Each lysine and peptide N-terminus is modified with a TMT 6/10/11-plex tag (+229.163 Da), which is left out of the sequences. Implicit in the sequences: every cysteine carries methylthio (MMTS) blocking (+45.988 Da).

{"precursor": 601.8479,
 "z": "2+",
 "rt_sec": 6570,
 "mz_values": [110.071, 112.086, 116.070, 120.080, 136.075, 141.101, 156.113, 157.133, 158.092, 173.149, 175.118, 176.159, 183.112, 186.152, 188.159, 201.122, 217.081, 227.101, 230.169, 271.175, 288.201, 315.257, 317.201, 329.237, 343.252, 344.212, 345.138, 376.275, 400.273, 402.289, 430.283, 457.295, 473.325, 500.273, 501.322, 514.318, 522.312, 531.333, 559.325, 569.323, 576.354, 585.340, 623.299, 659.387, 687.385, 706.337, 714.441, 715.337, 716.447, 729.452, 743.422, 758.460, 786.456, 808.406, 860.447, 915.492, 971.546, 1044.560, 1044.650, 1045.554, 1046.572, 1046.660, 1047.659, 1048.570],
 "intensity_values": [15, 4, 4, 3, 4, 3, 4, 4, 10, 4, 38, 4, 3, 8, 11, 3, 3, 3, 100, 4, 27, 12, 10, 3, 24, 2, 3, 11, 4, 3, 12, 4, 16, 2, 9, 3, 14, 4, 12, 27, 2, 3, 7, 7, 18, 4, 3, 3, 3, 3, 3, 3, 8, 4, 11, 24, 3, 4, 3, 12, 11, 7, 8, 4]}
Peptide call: LSEQVELR (confident, 99%)
Elemental formula: C49[13C]4H92N13[15N]O17
Error: -4.7 ppm
Matched intensity: 55%
Cleavages seen: 7 of 7
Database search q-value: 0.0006
Matched peaks:
| m/z | ion |
|---|---|
| 230.169 | intact tag |
| 175.118 | y1 |
| 288.201 | y2 |
| 915.492 | b6 |
| 343.252 | b1 |
| 687.385 | b4 |
| 430.283 | b2 |
| 559.325 | b3 |
| 315.257 | a1 |
| 860.447 | y7 |
| 158.092 | y1-NH3 |
| 786.456 | b5 |
| 659.387 | a4 |
| 112.086 | immonium R-NH3 |
| 531.333 | a3 |
| 271.175 | y2-NH3 |
| 345.138 | int(SEQ) |
| 402.289 | a2 |
| 758.460 | a5 |

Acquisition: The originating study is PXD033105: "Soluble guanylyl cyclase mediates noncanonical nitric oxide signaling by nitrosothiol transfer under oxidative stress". The study's record names Mus musculus and Rattus norvegicus. Enzymatic digestion was performed using trypsin. What were the spectra measured on? Q Exactive HF.